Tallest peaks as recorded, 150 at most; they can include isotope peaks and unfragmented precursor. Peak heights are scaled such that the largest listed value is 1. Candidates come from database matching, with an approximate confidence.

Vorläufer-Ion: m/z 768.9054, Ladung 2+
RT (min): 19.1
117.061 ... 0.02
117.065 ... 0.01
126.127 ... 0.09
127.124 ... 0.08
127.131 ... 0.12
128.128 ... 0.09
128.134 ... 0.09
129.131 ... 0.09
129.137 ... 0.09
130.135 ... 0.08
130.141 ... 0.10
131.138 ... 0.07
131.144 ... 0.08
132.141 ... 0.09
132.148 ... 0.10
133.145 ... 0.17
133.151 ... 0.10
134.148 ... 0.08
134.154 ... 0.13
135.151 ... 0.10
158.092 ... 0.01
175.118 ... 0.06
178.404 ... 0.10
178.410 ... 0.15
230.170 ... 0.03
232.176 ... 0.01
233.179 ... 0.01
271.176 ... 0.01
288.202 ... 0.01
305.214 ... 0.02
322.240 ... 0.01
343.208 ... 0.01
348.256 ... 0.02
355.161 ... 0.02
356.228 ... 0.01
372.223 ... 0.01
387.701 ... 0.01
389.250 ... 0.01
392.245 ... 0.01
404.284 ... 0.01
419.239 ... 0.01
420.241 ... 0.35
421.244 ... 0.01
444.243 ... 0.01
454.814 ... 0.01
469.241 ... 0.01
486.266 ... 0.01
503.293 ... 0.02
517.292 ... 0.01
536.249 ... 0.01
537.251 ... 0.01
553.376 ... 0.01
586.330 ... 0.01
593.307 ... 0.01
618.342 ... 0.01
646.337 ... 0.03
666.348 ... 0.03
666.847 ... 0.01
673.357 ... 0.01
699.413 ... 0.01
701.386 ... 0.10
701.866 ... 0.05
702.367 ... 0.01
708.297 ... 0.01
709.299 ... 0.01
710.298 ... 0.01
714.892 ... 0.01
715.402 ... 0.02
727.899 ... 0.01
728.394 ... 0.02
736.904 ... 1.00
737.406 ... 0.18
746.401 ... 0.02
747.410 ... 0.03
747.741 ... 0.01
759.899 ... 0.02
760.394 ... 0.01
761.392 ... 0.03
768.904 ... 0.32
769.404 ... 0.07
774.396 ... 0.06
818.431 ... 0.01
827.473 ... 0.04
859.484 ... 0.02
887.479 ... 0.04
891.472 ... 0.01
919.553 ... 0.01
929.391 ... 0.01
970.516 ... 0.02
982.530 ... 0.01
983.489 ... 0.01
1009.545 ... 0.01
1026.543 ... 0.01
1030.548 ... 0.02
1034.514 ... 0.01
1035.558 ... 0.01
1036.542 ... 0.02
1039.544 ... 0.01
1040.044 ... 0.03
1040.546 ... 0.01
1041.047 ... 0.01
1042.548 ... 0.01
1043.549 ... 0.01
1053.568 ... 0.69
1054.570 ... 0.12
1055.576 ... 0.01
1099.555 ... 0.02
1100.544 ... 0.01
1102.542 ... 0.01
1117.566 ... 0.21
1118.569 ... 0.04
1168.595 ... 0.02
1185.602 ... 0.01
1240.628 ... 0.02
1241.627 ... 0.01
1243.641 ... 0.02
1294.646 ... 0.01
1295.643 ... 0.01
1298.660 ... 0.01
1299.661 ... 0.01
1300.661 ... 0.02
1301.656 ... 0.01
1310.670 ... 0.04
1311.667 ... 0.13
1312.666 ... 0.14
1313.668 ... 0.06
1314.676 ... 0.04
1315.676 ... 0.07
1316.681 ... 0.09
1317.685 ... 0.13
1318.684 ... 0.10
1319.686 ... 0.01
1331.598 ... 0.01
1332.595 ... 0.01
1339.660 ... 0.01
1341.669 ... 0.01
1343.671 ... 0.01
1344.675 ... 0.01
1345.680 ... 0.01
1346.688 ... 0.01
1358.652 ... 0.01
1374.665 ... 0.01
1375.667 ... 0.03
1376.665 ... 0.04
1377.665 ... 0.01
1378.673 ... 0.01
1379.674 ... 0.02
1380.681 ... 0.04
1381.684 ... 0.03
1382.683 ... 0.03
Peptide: (tmtpro)-DPEQLM(ox)NTLR [near certain]
Molecular formula: C58[13C]7H110N16[15N]2O22S | Intensity explained: 70% | Precursor neutral mass: 1535.796 Da | Residues whose order the peaks leave open: none
Marked peaks:
175.118 y1
288.202 y2
389.250 y3
503.293 y4
891.472 y7
1117.566 y9
420.241 b1
517.292 b2
646.337 b3
774.396 b4
887.479 b5
1034.514 b6
158.092 y1-17
271.176 y2-17
372.223 y3-17
486.266 y4-17
586.330 y5-64
699.413 y6-64
827.473 y7-64
1053.568 y9-64
1099.555 y9-18
1100.544 y9-17
970.516 b6-64
1185.602 b8-64
392.245 a1
618.342 a3
746.401 a4
859.484 a5
736.904 p-64(2+)
759.899 p-18(2+)
768.904 p(2+)
355.161 internal PEQ
305.214 whole tag
126.127 tag reporter
127.124 tag reporter
127.131 tag reporter
128.128 tag reporter
128.134 tag reporter
129.131 tag reporter
129.137 tag reporter
130.135 tag reporter
130.141 tag reporter
131.138 tag reporter
131.144 tag reporter
132.141 tag reporter
132.148 tag reporter
133.145 tag reporter
133.151 tag reporter
134.148 tag reporter
134.154 tag reporter
135.151 tag reporter
421.244 b1 iso1
737.406 p-64(2+) iso1
760.394 p-18(2+) iso1
769.404 p(2+) iso1
1054.570 y9-64 iso1
1055.576 y9-64 iso2
1118.569 y9 iso1

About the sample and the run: Sample organism: Homo sapiens. Enzyme used for proteolysis: trypsin. Acquired on Orbitrap Fusion Lumos with HCD.